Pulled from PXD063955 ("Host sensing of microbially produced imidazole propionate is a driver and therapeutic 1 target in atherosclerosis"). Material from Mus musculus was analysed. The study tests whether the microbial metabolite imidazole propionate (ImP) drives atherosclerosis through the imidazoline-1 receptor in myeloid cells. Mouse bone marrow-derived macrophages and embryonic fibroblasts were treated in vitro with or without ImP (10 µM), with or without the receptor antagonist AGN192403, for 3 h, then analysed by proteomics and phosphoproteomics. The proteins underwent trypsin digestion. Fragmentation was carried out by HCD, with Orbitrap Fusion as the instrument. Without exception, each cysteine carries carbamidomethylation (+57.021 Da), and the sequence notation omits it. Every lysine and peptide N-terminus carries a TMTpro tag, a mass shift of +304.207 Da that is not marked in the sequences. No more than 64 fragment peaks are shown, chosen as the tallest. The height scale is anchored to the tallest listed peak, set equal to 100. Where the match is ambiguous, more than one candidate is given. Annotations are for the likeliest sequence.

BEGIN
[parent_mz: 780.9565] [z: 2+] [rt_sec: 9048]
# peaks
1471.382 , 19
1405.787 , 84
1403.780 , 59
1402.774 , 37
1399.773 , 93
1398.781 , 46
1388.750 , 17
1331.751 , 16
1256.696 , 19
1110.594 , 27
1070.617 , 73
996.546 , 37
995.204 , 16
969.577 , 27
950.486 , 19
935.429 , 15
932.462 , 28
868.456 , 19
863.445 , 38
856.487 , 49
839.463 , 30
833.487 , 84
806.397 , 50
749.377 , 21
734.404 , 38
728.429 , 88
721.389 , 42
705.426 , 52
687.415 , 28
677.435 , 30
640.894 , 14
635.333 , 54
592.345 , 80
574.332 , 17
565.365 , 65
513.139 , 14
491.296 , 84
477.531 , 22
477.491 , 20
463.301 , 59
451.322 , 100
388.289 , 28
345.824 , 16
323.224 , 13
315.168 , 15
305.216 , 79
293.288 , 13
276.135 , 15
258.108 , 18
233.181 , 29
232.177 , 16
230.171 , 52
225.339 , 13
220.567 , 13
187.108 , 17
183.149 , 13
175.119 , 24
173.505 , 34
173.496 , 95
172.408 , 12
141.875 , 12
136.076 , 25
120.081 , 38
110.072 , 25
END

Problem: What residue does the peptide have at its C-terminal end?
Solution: Lysine, written K.

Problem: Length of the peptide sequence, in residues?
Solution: Residue count: 7.

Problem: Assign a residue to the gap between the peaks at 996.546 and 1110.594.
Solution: The interval measures 114.048 and matches asparagine (N), residue mass 114.043.

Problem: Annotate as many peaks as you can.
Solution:
451.322: y1
565.365: y2
728.429: y3
856.487: y4
969.577: y5
1070.617: y6
491.296: b1
592.345: b2
705.426: b3
833.487: b4
996.546: b5
1110.594: b6
839.463: y4-NH3
574.332: b2-H2O
687.415: b3-H2O
463.301: a1
677.435: a3
136.076: imm. Y
305.216: tag ion

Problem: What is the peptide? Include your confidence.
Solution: WTIQYNK
Match probability: 99%

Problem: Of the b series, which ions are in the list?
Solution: b1, b2, b3, b4, b5 and b6.

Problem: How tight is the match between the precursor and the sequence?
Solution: The error is +1.8 ppm, given a calculated m/z of 780.9551.